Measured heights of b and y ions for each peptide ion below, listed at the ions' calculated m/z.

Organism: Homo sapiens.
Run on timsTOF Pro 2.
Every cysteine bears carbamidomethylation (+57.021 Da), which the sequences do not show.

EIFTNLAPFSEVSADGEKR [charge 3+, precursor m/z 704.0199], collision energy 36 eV
-----
  (243.134,393) <b2>
  (303.214,489) <y2>
  (390.202,584) <b3>
  (431.225,458) <y8(2+)>
  (489.278,619) <y4>
  (604.305,588) <y5>
  (661.323,779) <y12(2+)>
  (675.342,300) <y6>
  (696.841,408) <y13(2+)>
  (718.377,374) <b6>
  (753.383,455) <y14(2+)>
  (762.374,489) <y7>
  (810.405,486) <y15(2+)>
  (860.929,387) <y16(2+)>
  (861.442,281) <y8>
  (934.463,999) <y17(2+)>
  (990.485,362) <y9>
  (1077.517,377) <y10>
  (1224.585,331) <y11>
  (1321.638,148) <y12>
-----

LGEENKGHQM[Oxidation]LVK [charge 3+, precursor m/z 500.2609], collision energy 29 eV
-----
  (336.172,506) <b6(2+)>
  (359.265,261) <y3>
  (570.759,381) <b10(2+)>
  (600.314,408) <y10(2+)>
  (627.301,61) <b11(2+)>
  (634.359,525) <y5>
  (664.835,322) <y11(2+)>
  (693.346,999) <y12(2+)>
  (728.357,381) <b7>
  (828.440,384) <y7>
  (865.416,290) <b8>
  (956.535,192) <y8>
  (1070.578,325) <y9>
-----

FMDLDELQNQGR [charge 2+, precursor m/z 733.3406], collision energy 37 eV
-----
  (279.116,257) <b2>
  (394.143,999) <b3>
  (474.242,608) <y4>
  (507.227,271) <b4>
  (602.300,183) <y5>
  (622.254,183) <b5>
  (715.385,263) <y6>
  (751.297,334) <b6>
  (844.427,451) <y7>
  (864.381,374) <b7>
  (959.454,351) <y8>
  (992.439,185) <b8>
  (1072.538,342) <y9>
  (1187.565,108) <y10>
-----

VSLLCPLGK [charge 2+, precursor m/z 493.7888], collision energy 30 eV
-----
  (300.192,340) <b3>
  (317.218,518) <y3>
  (413.276,171) <b4>
  (414.271,372) <y4>
  (573.307,250) <b5>
  (574.302,957) <y5>
  (687.386,999) <y6>
  (800.470,582) <y7>
  (840.465,161) <b8>
  (887.502,441) <y8>
-----

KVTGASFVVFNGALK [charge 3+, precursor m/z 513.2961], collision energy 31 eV
-----
  (228.171,445) <b2>
  (260.197,381) <y2>
  (331.234,258) <y3>
  (388.255,247) <y4>
  (457.277,381) <b5>
  (502.298,861) <y5>
  (541.306,692) <y10(2+)>
  (544.309,932) <b6>
  (649.367,762) <y6>
  (691.377,787) <b7>
  (748.435,999) <y7>
  (790.446,653) <b8>
  (847.504,671) <y8>
  (889.514,452) <b9>
-----